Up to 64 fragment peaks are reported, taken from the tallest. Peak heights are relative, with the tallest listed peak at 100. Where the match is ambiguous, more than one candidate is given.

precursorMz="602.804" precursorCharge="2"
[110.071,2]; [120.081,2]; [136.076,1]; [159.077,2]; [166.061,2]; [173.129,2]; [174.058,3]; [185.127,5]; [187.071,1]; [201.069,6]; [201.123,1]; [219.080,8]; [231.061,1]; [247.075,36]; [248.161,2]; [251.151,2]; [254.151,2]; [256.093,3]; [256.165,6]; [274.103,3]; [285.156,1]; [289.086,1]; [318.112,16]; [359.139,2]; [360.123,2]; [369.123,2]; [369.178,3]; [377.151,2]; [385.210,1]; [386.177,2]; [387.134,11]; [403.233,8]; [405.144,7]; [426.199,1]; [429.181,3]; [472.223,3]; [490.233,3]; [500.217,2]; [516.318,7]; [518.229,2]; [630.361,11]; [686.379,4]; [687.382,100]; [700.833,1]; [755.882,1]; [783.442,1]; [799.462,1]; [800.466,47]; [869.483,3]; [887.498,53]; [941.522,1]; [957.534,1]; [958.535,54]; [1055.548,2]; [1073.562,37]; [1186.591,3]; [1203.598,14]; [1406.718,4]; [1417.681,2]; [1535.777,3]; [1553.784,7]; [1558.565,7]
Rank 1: MDASLGNLFAR(+10), probability 99%
Calculated mass: 1203.5946 Da; Share of listed intensity explained: 82%; Organism: Homo sapiens; Neutral mass: 1203.593 Da; Order not shown by the fragments: none
Peak identities: imm(F) (120.081); int. AS (159.077); int. SL-CO (173.129); y1 (185.127); int. DA (187.071); int. SL (201.123); a2 (219.080); b2 (247.075); int. DAS-H2O (256.093); y2 (256.165); int. DAS (274.103); int. LGN (285.156); b3 (318.112); a4 (377.151); b4-H2O (387.134); y3 (403.233); b4 (405.144); a5 (490.233); b5-H2O (500.217); y4 (516.318); b5 (518.229); y5 (630.361); y6 (687.382); y7-NH3 (783.442); y7 (800.466); y8-H2O (869.483); y8 (887.498); y9 (958.535); y10-H2O (1055.548); y10 (1073.562)

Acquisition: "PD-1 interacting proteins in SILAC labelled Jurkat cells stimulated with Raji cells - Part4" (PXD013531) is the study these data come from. This one is from Homo sapiens. The protein sample was treated with trypsin for digestion. Instrument for these spectra: Orbitrap Fusion Lumos. Charge deconvolution was applied to those fragments whose charge was readable.